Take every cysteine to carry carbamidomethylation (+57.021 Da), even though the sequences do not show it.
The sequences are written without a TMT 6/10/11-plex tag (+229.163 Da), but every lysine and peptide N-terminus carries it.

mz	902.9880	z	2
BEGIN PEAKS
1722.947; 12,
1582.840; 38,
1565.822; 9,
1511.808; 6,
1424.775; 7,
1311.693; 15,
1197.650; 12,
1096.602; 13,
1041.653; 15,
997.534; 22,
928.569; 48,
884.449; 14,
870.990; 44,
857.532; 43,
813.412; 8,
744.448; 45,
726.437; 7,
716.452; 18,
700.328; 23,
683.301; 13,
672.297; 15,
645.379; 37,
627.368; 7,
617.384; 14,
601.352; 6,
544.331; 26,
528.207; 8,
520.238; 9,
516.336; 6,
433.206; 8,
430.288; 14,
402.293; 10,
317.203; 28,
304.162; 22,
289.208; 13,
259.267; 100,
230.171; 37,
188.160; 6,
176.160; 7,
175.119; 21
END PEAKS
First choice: SLNTVLALPM(+15.99)SEER
Match confidence: confident
Modifications: oxidation on M10
Explained intensity: 73%
Cleavages seen: 12 of 13
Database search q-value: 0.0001
Organism: Bacillus subtilis
Precursor neutral mass: 1803.961 Da
Residues the ladder does not order: P9-M10
Explained peaks: 175.119: y1 | 304.162: y2 | 433.206: y3 | 520.238: y4 | 317.203: b1 | 430.288: b2 | 544.331: b3 | 645.379: b4 | 744.448: b5 | 857.532: b6 | 928.569: b7 | 1041.653: b8 | 700.328: y6-64 | 813.412: y7-64 | 884.449: y8-64 | 997.534: y9-64 | 1096.602: y10-64 | 1197.650: y11-64 | 1311.693: y12-64 | 1424.775: y13-64 | 627.368: b4-18 | 726.437: b5-18 | 289.208: a1 | 402.293: a2 | 516.336: a3 | 617.384: a4 | 716.452: a5 | 870.990: precursor-64^2 | 230.171: intact tag

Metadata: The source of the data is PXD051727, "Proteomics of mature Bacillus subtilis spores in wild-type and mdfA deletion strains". This one is from Bacillus subtilis PY79. The sample: strain: PY79; material: mature spores; extract: high pH reversed-phase peptide fraction; fraction: 4. Peptides were generated by digestion with trypsin. Recorded on Orbitrap Fusion.